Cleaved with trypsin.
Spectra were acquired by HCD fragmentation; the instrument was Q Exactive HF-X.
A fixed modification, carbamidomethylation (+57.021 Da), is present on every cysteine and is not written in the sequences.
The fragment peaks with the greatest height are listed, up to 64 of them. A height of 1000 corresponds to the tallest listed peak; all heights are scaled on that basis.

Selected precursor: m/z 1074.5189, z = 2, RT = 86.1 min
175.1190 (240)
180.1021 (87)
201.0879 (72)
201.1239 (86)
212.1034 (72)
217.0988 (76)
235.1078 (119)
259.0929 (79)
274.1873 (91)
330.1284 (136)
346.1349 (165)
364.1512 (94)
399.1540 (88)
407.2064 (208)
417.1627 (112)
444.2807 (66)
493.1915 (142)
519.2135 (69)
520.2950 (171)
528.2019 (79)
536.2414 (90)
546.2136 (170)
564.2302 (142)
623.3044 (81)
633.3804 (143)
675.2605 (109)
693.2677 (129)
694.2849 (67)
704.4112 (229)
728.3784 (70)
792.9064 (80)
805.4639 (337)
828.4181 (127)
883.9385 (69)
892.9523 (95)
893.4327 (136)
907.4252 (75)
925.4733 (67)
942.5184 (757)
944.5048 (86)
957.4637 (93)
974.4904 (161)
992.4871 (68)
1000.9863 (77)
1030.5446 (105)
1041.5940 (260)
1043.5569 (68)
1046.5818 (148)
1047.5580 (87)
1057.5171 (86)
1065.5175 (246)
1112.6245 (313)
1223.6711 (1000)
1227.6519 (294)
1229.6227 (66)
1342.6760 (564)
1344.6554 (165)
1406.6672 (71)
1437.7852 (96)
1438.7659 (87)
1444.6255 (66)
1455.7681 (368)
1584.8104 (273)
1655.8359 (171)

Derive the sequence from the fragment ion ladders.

The precursor at m/z 1074.5189 with charge 2+ has a neutral mass of 2147.023 Da.

We read the y series from the C-terminus, starting from water plus a proton (19.018):
y1 175.1190: +156.1012 = R
y3 407.2064: +232.0874 = a gap, perhaps M + T
y4 520.2950: +113.0886 = L/I
y5 633.3804: +113.0854 = L/I
y6 704.4112: +71.0308 = A
y7 805.4639: +101.0527 = T
y8 942.5184: +137.0545 = H
y9 1041.5940: +99.0756 = V
y10 1112.6245: +71.0305 = A
y11 1227.6519: +115.0274 = D
y12 1342.6760: +115.0241 = D
y13 1455.7681: +113.0921 = L/I
y14 1584.8104: +129.0423 = E
y15 1655.8359: +71.0255 = A
Gap from the last y ion to MH+: 492.19 = an unread stretch

b ladder, read from the N-terminal end, beginning with a proton (1.007):
b2 235.1078: +234.1005 = a gap, perhaps A + Y, or F + S, or H + P
b3 364.1512: +129.0434 = E
b4 493.1915: +129.0403 = E
b5 564.2302: +71.0387 = A
b6 693.2677: +129.0375 = E
b ion 1444.6255: +751.3578 = an unread stretch

These singly charged ions give only part of the sequence: [234.1005]EEAELDDAVHTALL[232.0874]R. Leu and Ile weigh the same, so both are written L.

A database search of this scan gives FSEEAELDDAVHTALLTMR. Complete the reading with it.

FS accounts for the 234.1005 gap (calc. 234.100).
TM accounts for the 232.0874 gap (calc. 232.088).
The peptide's calculated mass is 2147.020 Da.

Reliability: confident, 99%
Fragment assignments: y1 at 175.12; y3 at 407.21; y4 at 520.30; y5 at 633.38; y6 at 704.41; y7 at 805.46; y8 at 942.52; y9 at 1041.59; y10 at 1112.62; y11 at 1227.65; y12 at 1342.68; y13 at 1455.77; y13(2+) at 728.38; y14 at 1584.81; y14(2+) at 792.91; y15 at 1655.84; y15(2+) at 828.42; y16(2+) at 892.95; y17(2+) at 957.46; y18(2+) at 1000.99; b2 at 235.11; b3 at 364.15; b4 at 493.19; b5 at 564.23; b6 at 693.27; b13 at 1444.63; y16-H2O(2+) at 883.94; y18-NH3(2+) at 992.49; b2-H2O at 217.10; b3-H2O at 346.13; b5-H2O at 546.21; b6-H2O at 675.26; p-H2O(2+) at 1065.52; EA internal at 201.09; EE internal at 259.09; EEA internal at 330.13; SEEA internal at 417.16